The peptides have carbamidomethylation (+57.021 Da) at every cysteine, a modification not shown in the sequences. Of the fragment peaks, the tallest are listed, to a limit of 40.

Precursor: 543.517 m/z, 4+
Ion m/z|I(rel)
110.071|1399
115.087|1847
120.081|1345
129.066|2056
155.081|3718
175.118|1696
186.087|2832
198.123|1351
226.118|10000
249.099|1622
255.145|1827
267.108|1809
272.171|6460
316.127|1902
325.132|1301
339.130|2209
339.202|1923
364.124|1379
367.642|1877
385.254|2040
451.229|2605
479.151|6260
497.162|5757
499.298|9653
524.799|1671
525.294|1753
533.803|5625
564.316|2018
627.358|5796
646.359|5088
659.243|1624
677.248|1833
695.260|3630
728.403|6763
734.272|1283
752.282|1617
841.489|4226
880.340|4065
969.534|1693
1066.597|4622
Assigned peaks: 175.118 -> y1 +R, 272.171 -> y2 +P, 385.254 -> y3 +I, 499.298 -> y4 +N, 627.358 -> y5 +Q, 728.403 -> y6 +T, 841.489 -> y7 +L, 1066.597 -> y9 +PQ, 533.803 -> y9^2, 646.359 -> y12^2 +PGA, 267.108 -> b2 +EH, 497.162 -> b4 +DD, 695.260 -> b6 +PT, 752.282 -> b7 +G, 880.340 -> b8 +Q, 255.145 -> y2-NH3, 524.799 -> y9-H2O^2, 525.294 -> y9-NH3^2, 249.099 -> b2-H2O, 364.124 -> b3-H2O, 479.151 -> b4-H2O, 677.248 -> b6-H2O, 339.130 -> b6-H2O^2, 734.272 -> b7-H2O, 367.642 -> b7-H2O^2, 129.066 -> internal GA, 155.081 -> internal PG, 186.087 -> internal GQ, 198.123 -> internal QP-CO, 226.118 -> internal QP, 339.202 -> internal PQL, 451.229 -> internal PGAPQ, 564.316 -> internal PGAPQL, 110.071 -> immonium H
Proposed peptides:
1. EHDDPTGQPGAPQLTQNIPR (99%)
Mods: none; Molecular formula: C91H143N29O33; Monoisotopic mass: 2170.0403 Da; Backbone bonds with an ion: 13 of 19; Protein's organism: Homo sapiens; Precursor neutral mass: 2170.039 Da

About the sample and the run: Derived from Homo sapiens. The digestion used trypsin. The fragments were produced by HCD.